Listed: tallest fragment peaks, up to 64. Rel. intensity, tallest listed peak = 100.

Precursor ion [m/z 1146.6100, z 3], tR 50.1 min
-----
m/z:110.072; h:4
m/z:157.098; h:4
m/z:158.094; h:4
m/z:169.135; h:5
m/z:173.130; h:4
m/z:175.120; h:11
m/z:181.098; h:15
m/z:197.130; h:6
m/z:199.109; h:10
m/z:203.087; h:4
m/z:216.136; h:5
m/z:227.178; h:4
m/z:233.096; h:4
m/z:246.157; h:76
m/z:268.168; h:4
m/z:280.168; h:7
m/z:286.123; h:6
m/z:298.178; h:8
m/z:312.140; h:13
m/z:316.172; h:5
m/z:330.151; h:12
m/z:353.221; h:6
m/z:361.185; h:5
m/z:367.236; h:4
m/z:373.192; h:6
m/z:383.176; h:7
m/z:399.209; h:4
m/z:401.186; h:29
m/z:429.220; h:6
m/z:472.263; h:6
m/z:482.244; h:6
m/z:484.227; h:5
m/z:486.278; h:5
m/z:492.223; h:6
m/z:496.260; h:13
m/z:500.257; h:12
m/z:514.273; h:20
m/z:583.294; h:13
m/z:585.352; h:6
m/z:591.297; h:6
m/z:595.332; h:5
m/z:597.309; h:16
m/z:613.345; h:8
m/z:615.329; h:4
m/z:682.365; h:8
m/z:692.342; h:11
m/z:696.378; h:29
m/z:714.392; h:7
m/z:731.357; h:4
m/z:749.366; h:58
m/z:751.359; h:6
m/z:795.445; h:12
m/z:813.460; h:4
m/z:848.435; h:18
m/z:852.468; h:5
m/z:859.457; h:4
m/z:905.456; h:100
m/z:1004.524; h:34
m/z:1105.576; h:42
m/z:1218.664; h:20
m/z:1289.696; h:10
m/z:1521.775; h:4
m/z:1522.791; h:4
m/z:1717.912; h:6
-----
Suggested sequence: (+43.01)-TILANARFFDGELTKVPTMALTVGVGTVMDAR [fairly high, 85%]
Elemental formula: C151H249N41O46S2 | Calculated mass: 3436.7847 Da | Error: +6.8 ppm | Intensity explained: 73% | From protein: Glucosamine-6-phosphate deaminase 1 (GNPDA1, P46926) | Taxon: Homo sapiens
What each peak is: 157.10: internal-VG | 158.09: y1-NH3 | 169.14: internal-VP-CO | 175.12: y1 | 181.10: y3^2 | 197.13: internal-VP | 199.11: internal-PT | 203.09: internal-MA | 227.18: internal-IL | 233.10: internal-TM | 246.16: y2 | 280.17: internal-VPT-H2O | 298.18: internal-VPT | 312.14: internal-PTM-H2O | 316.17: internal-MAL | 330.15: internal-PTM | 353.22: b3-H2O | 361.19: y3 | 401.19: internal-PTMA | 429.22: internal-VPTM | 492.22: y4 | 514.27: internal-PTMAL | 591.30: y5 | 692.34: y6 | 731.36: y7-H2O | 749.37: y7 | 848.44: y8 | 859.46: y17^2 | 905.46: y9 | 1004.52: y10 | 1105.58: y11 | 1218.66: y12 | 1289.70: y13 | 1521.78: y15 | 1522.79: y15 13C | 1717.91: y17

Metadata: The sample was obtained from Homo sapiens. Peptides were fragmented with HCD.